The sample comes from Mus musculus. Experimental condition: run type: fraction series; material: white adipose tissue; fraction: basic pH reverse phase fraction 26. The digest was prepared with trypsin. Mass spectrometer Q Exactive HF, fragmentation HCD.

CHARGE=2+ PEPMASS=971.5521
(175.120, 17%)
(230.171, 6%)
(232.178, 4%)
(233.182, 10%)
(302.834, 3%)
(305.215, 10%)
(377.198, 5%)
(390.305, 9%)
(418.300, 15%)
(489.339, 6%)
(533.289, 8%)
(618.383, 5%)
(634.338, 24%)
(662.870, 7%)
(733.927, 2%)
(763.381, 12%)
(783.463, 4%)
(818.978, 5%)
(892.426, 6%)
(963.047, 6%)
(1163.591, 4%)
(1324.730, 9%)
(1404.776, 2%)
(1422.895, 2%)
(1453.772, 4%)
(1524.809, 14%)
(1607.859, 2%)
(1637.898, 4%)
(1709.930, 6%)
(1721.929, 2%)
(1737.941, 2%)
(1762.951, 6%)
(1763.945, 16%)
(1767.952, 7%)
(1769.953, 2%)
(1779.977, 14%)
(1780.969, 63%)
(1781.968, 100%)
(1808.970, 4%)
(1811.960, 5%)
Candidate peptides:
1) (tmtpro)-LAEK(tmtpro)EETGVAMR	probable
Modified residues: a TMTpro tag on the N-terminus and a TMTpro tag on K4 | Formula: C71[13C]14H146N18[15N]4O26S | Theoretical neutral mass: 1941.0850 Da | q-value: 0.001 | Protein's organism: Mus musculus
Interpreted peaks: 634.338 [y6], 175.120 [y1], 418.300 [b1], 1524.809 [y11], 763.381 [y7], 305.215 [cleaved tag], 1324.730 [y9], 390.305 [a1], 533.289 [y5], 662.870 [y9^2], 489.339 [b2], 892.426 [y8], 963.047 [parent-NH3^2], 618.383 [b3], 818.978 [b10^2], 377.198 [y3], 783.463 [b9^2], 1453.772 [y10], 733.927 [b8^2]